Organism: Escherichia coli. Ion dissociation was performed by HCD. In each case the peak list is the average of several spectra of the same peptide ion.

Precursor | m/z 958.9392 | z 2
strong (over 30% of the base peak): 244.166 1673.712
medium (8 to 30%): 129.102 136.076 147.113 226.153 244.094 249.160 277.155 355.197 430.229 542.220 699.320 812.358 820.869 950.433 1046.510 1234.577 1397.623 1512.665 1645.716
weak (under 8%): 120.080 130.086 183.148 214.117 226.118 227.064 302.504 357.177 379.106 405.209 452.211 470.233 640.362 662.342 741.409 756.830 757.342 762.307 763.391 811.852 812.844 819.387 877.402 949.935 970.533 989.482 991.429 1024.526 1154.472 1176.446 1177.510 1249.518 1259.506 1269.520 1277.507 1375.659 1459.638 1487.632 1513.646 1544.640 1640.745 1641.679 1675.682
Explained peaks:
147.11 y1 +K
244.17 y2 +P
430.23 y4 +GE
640.36 y6 +PL
741.41 y7 +T
989.48 y9 +PE(na)
1046.51 y10 +G
1177.51 y11 +M
1234.58 y12 +G
1397.62 y13 +Y
699.32 y13++
1512.67 y14 +D
756.83 y14++
1640.75 y15 +Q
820.87 y15++
877.40 y16++ +L
277.16 b2 +YL
405.21 b3 +Q
1176.45 b10
1277.51 b11 +T
1487.63 b13 +PL
1544.64 b14 +G
1673.71 b15 +E
129.10 y1-H2O
130.09 y1-NH3
226.15 y2-H2O
355.20 y3-H2O
811.85 y15-H2O++
812.36 y15-NH3++
1259.51 b11-H2O
249.16 a2
1249.52 a11
1459.64 a13
1645.72 a15
949.94 parent-H2O++
950.43 parent-NH3++
244.09 QD internal
357.18 LQD internal
136.08 immonium Y
757.34 y14++ iso1
1513.65 y14 iso1
Possible identities:
1. YLQDYGMGPETPLGEPK + a sodium ion in place of a proton (+21.982 Da) (site open) (0.99)
Organism: Escherichia coli